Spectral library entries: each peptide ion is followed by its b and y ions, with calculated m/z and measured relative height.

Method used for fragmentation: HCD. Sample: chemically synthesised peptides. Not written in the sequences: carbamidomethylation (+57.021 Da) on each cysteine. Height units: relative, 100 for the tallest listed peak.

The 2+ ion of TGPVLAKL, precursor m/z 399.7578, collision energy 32
[132.1019, 30%] "y1"
[159.0764, 34%] "b2"
[256.1292, 9%] "b3"
[260.1969, 68%] "y2"
[320.7232, 100%] "y6(2+)"
[331.2340, 55%] "y3"
[349.2340, 7%] "y7(2+)"
[355.1976, 6%] "b4"
[444.3181, 85%] "y4"
[468.2816, 3%] "b5"
[539.3188, 1%] "b6"
[543.3865, 55%] "y5"
[640.4392, 25%] "y6"
[697.4607, 14%] "y7"

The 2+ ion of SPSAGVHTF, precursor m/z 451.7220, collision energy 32
[166.0863, 23%] "y1"
[185.0921, 96%] "b2"
[267.1339, 31%] "y2"
[272.1241, 12%] "b3"
[318.6586, 7%] "b7(2+)"
[400.1827, 5%] "b5"
[404.1928, 67%] "y3"
[408.2060, 51%] "y8(2+)"
[499.2511, 9%] "b6"
[503.2613, 5%] "y4"
[560.2827, 33%] "y5"
[631.3198, 35%] "y6"
[718.3519, 100%] "y7"
[815.4046, 6%] "y8"

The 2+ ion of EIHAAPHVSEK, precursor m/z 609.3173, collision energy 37
[147.1128, 35%] "y1"
[276.1554, 13%] "y2"
[363.1874, 75%] "y3"
[378.6930, 23%] "b7(2+)"
[380.1928, 72%] "b3"
[451.2299, 26%] "b4"
[462.2558, 36%] "y4"
[488.2540, 83%] "y9(2+)"
[522.2671, 28%] "b5"
[599.3148, 24%] "y5"
[619.3198, 5%] "b6"
[696.3675, 100%] "y6"
[756.3787, 11%] "b7"
[767.4046, 45%] "y7"
[838.4418, 73%] "y8"
[975.5007, 16%] "y9"

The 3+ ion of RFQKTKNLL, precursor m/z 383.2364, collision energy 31
[132.1019, 100%] "y1"
[216.6213, 4%] "b3(2+)"
[245.1860, 10%] "y2"
[304.1768, 97%] "b2"
[331.1927, 9%] "b5(2+)"
[359.2289, 4%] "y3"
[395.2401, 52%] "b6(2+)"
[432.2354, 69%] "b3"
[452.2616, 47%] "b7(2+)"
[487.3239, 15%] "y4"
[508.8036, 30%] "b8(2+)"
[560.3303, 55%] "b4"
[588.3715, 14%] "y5"
[661.3780, 28%] "b5"
[716.4665, 5%] "y6"
[789.4730, 21%] "b6"

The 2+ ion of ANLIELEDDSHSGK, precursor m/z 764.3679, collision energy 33
[147.1128, 2%] "y1"
[186.0873, 100%] "b2"
[204.1343, 4%] "y2"
[291.1663, 11%] "y3"
[299.1714, 84%] "b3"
[412.2554, 9%] "b4"
[428.2252, 15%] "y4"
[494.2225, 2%] "y9(2+)"
[515.2573, 17%] "y5"
[541.2980, 6%] "b5"
[558.7438, 3%] "y10(2+)"
[615.2858, 4%] "y11(2+)"
[630.2842, 11%] "y6"
[654.3821, 2%] "b6"
[671.8279, 3%] "y12(2+)"
[745.3111, 16%] "y7"
[874.3537, 28%] "y8"
[987.4378, 36%] "y9"
[1116.4803, 59%] "y10"
[1229.5645, 25%] "y11"
[1342.6486, 4%] "y12"